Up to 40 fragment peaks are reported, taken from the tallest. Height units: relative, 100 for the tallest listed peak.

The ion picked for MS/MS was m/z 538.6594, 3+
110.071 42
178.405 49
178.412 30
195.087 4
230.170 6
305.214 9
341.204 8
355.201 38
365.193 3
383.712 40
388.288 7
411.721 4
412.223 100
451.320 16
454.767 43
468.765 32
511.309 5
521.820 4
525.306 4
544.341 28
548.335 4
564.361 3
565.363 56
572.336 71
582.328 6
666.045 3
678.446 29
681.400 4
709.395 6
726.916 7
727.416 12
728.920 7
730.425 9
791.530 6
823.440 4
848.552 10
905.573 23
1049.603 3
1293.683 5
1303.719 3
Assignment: (+304.21)-E(-18.01)GVHGGLINK(+304.21) [highly likely]
Precursor error: +1.1 ppm
Matched intensity: 73%
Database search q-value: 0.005
Protein: Profilin-1 (PFN1, P07737)
Residues the ladder does not order: E1-V3
Identified fragments: 110.071 is immonium H; 195.087 is internal HG; 305.214 is tag ion; 355.201 is b4^2; 365.193 is internal HGGL; 383.712 is b5^2; 412.223 is b6^2; 451.320 is y1; 468.765 is b7^2; 521.820 is y7^2; 525.306 is b8^2; 544.341 is a3; 548.335 is y2-NH3; 565.363 is y2; 572.336 is b3; 582.328 is b9^2; 678.446 is y3; 681.400 is a4; 709.395 is b4; 791.530 is y4; 823.440 is b6; 848.552 is y5; 905.573 is y6; 1049.603 is b8

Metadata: The sample was prepared from Homo sapiens. The sample: strain: HCT116; material: cell lysate; extract: soluble fraction after 48-58 °C heat gradient; multiplexed treatments: water control, O-acetyl-ADP-ribose, ADP-ribose, nicotinamide, NAD, AMP (1 mM each). The peptides result from digestion with trypsin. Recorded with HCD fragmentation (instrument: Orbitrap Fusion Lumos).